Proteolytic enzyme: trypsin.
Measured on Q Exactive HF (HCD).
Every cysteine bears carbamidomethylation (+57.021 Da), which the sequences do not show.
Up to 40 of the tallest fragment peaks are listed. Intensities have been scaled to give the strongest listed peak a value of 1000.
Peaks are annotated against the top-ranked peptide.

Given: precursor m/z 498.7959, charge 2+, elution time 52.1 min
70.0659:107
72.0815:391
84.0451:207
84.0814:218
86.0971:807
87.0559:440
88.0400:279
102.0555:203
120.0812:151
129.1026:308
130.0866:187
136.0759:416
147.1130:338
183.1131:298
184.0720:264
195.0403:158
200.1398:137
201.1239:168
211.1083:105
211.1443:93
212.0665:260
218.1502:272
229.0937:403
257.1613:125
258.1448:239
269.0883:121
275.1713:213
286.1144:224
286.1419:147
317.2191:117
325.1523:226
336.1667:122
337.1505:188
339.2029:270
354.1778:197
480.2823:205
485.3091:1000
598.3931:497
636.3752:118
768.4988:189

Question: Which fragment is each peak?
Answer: P immonium 70.0659, Q-NH3 immonium 84.0451, K-NH3 immonium 84.0814, L/I immonium 86.0971, a1 87.0559, y1-H2O 129.1026, y1-NH3 130.0866, y1 147.1130, internal-LP 211.1443, b2-NH3 212.0665, b2 229.0937, y2-H2O 257.1613, y2-NH3 258.1448, b3-NH3 269.0883, y2 275.1713, b3 286.1144, internal-PLQ 339.2029, y4 485.3091, y5 598.3931, y7 768.4988

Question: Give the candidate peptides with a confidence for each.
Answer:
1) NNGILPLQK - very high

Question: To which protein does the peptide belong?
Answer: Xyl3C (D5KJA5), residues 380 to 388 (not unique: other genes encoding it, 1).

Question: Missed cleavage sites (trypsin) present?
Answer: There are none.